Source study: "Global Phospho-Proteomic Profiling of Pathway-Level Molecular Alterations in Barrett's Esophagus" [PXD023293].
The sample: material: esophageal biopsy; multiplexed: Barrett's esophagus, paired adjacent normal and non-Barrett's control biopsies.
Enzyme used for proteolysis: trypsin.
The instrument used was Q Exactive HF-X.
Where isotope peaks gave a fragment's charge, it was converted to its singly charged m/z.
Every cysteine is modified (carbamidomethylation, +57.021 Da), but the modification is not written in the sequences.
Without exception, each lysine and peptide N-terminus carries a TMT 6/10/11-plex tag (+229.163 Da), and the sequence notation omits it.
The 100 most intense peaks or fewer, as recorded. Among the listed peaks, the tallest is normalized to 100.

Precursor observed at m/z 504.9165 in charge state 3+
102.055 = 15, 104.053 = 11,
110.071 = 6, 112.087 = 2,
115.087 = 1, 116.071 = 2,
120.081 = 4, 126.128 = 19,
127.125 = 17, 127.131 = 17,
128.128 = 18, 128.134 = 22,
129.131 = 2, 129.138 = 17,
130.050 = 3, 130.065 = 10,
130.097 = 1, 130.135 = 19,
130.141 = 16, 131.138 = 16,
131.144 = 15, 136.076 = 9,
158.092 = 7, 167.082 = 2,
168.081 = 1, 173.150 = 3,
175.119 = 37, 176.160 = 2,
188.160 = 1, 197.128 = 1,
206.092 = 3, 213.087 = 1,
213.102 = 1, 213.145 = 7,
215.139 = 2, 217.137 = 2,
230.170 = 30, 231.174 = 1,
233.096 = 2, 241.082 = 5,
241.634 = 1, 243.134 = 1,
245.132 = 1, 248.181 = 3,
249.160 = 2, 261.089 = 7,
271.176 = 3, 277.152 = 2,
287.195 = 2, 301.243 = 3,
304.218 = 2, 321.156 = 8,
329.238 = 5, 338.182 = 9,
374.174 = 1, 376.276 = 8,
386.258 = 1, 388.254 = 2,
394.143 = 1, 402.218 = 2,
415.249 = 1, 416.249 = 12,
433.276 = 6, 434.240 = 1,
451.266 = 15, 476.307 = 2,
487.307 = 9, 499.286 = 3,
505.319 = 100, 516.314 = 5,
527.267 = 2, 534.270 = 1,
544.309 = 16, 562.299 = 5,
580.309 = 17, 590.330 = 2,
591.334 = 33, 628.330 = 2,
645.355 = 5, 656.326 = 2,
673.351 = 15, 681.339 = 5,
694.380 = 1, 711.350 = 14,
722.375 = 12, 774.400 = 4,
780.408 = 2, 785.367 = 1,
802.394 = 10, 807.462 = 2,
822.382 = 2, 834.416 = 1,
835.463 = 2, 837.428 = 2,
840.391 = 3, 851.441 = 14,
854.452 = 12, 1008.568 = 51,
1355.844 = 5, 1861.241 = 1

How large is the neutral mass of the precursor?
Taking the proton mass 1.00728 off the m/z and then multiplying by 3 gives 1511.728 Da.

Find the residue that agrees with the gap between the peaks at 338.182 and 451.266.
Difference 113.084, in line with leucine or isoleucine (L/I) (residue mass 113.084).

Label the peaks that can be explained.
175.119 y1 +R | 338.182 y2 +Y | 451.266 y3 +L | 580.309 y4 +E | 711.350 y5 +M | 840.391 y6 +E | 416.249 b1 +W | 544.309 b2 +Q | 673.351 b3 +E | 802.394 b4 +E | 158.092 y1-NH3 | 321.156 y2-NH3 | 434.240 y3-NH3 | 562.299 y4-H2O | 822.382 y6-H2O | 656.326 b3-NH3 | 785.367 b4-NH3 | 388.254 a1 | 516.314 a2 | 645.355 a3 | 774.400 a4 | 374.174 int. MEL | 102.055 E immonium | 104.053 M immonium | 112.087 R-NH3 immonium | 136.076 Y immonium | 230.170 cleaved tag | 126.128 tag reporter | 127.125 tag reporter | 127.131 tag reporter | 128.128 tag reporter | 128.134 tag reporter | 129.131 tag reporter | 129.138 tag reporter | 130.135 tag reporter | 130.141 tag reporter | 131.138 tag reporter | 131.144 tag reporter | 231.174 cleaved tag isotope

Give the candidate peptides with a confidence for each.
1) WQEEMELYR [very high, 99%]